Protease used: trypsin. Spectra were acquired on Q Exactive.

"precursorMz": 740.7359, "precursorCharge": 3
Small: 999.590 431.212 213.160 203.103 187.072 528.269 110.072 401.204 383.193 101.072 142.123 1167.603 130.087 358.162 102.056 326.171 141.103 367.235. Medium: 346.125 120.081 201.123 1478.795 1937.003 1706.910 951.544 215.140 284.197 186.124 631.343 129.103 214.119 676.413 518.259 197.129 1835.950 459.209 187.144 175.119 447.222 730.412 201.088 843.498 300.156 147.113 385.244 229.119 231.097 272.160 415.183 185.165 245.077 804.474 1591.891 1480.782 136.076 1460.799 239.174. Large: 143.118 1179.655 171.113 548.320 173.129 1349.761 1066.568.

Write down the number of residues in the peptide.
Peptide length = 19 residues.

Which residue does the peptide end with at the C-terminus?
That is arginine (R).

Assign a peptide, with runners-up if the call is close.
1) GLLTEDIEGILDFQKPYLR (confidence 99%)

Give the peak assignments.
143.118 (a2), 1179.655 (y9), 171.113 (b2), 548.320 (y4), 1349.761 (y11), 1066.568 (y8), 346.125 (int TED), 120.081 (imm(F)), 201.123 (int DI-CO), 1478.795 (y12), 1937.003 (y16), 1706.910 (y14), 951.544 (y7), 215.140 (int LT), 284.197 (b3), 676.413 (y5), 197.129 (int LT-H2O), 1835.950 (y15), 459.209 (int LTED), 187.144 (int LT-CO), 175.119 (y1), 300.156 (int IEG), 385.244 (b4), 229.119 (int DI), 231.097 (int TE), 415.183 (int DIEG), 245.077 (int ED), 804.474 (y6), 1591.891 (y13), 136.076 (imm(Y)), 1460.799 (y12-H2O), 203.103 (int TE-CO), 187.072 (int EG), 101.072 (imm(Q)), 358.162 (int EDI), 102.056 (imm(E)), 367.235 (b4-H2O)

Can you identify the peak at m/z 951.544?
Ion: y7. m/z: 951.544. Corresponds to the last 7 residues (FQKPYLR), charge 1+.

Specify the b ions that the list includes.
b2, b3 and b4.